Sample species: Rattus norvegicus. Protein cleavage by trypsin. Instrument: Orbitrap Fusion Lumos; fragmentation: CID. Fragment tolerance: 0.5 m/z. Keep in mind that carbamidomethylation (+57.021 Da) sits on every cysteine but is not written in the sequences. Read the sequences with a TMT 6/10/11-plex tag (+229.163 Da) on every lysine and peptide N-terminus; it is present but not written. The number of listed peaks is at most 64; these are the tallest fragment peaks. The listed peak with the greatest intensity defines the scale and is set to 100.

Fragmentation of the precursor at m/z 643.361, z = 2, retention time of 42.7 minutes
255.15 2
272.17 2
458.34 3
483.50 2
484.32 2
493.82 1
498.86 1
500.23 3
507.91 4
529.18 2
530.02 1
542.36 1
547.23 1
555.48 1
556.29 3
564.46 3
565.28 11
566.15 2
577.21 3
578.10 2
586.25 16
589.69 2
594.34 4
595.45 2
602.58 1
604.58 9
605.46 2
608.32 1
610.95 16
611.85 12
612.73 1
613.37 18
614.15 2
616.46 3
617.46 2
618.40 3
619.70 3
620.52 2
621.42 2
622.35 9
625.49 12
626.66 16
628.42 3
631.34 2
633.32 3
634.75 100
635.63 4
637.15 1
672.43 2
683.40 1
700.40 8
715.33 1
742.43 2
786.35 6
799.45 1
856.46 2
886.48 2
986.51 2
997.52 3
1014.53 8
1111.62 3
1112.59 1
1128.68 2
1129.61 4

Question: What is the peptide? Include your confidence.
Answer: NRAEVSQPR
Estimated probability: 99%
Lower-ranked matches: none found

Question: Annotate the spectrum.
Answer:
mz,ion
272.17,y2
500.23,b2
556.29,b8++
586.25,y5
634.75,precursor-H2O++
700.40,b4
786.35,y7
986.51,a7
997.52,b7-NH3
1014.53,b7
1111.62,b8
1112.59,b8 isotope

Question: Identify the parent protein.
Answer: Ubiquitin-like modifier-activating enzyme 1 (Uba1, Q5U300), residues 126 to 134; the same sequence is also encoded elsewhere (other genes: 3).

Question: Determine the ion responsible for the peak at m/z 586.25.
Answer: The ion y5 accounts for m/z 586.25: the last 5 residues (VSQPR), charge 1+.

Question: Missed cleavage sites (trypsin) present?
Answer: 1 altogether: after R2.

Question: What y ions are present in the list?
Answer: y2, y5 and y7.